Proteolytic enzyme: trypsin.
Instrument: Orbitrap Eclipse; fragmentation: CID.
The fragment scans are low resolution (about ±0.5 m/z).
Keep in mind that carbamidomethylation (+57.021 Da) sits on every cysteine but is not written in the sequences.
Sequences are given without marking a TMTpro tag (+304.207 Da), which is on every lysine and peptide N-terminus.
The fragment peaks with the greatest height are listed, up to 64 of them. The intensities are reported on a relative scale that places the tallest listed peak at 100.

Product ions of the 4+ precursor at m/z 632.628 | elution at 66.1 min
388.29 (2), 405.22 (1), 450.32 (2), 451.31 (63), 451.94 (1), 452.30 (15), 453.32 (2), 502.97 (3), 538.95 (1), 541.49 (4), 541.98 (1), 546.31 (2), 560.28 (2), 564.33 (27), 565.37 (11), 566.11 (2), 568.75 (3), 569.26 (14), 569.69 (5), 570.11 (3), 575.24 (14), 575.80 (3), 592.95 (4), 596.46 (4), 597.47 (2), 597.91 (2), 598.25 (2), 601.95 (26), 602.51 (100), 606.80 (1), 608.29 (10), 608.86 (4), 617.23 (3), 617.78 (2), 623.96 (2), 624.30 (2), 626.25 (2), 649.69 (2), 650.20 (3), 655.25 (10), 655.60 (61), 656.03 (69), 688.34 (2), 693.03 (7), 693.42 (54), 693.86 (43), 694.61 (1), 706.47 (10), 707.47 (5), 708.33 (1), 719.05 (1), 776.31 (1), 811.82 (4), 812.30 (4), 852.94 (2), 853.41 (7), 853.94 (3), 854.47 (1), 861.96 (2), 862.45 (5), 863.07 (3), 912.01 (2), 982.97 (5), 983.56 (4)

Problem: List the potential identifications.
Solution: AKPVASSDADATVAALK
Est. probability: 99%

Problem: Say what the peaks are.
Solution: {"451.31": "y1", "564.33": "y2", "706.47": "y4", "861.96": "b12++", "565.37": "y2 isotope", "707.47": "y4 isotope"}

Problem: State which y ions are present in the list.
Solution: y1, y2 and y4.